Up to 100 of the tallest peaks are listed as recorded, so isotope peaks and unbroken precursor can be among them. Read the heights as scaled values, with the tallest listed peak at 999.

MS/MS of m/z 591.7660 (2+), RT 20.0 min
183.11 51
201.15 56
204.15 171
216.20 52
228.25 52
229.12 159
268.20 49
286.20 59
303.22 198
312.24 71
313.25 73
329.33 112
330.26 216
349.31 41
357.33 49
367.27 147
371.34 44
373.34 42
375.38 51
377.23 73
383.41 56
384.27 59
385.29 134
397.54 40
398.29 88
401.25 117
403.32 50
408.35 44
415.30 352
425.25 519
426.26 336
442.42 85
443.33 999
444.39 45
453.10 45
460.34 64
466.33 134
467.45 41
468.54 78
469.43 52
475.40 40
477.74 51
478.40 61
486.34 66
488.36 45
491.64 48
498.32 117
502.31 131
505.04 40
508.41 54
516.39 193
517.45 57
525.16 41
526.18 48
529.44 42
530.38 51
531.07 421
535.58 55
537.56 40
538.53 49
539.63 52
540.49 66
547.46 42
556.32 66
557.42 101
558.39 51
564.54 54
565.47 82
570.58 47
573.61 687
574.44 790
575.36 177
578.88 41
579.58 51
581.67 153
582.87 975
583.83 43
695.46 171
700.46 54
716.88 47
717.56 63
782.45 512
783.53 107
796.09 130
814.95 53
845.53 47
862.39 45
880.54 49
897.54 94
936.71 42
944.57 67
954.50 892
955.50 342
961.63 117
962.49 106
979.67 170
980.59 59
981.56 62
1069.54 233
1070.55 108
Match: LDGDSNDYVGK
Confidence: very high, 99%
Error: -2.2 ppm; Explained intensity: 34%; Cleavages seen: 8 of 10; Protein: Glutamate synthase [NADPH] large chain (gltA, P39812); Protein positions: 1299-1309; Protein's organism: Bacillus subtilis; Precursor neutral mass: 1181.517 Da; Peptide ends: one end was not made by the enzyme
Explained peaks: {"201.15": "a2", "204.15": "y2", "229.12": "b2", "268.20": "b3-H2O", "303.22": "y3", "373.34": "a4", "401.25": "b4", "466.33": "y4", "467.45": "y4 isotope", "488.36": "b5", "582.87": "prec-H2O++", "695.46": "y6", "782.45": "y7", "783.53": "y7 isotope", "862.39": "b8-H2O", "897.54": "y8", "954.50": "y9", "955.50": "y9 isotope", "979.67": "b9", "980.59": "b9 isotope", "1069.54": "y10", "1070.55": "y10 isotope"}

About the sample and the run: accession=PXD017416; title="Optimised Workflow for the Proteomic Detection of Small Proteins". The sample was taken from Bacillus subtilis subsp. subtilis str. 168. Experimental condition: strain: 168 trp+; material: cells (intracellular proteins); extract: Arg-C digest; method: LTQ Orbitrap Elite, CID. Ions fragmented via CID. Fragment tolerance: 0.5 m/z.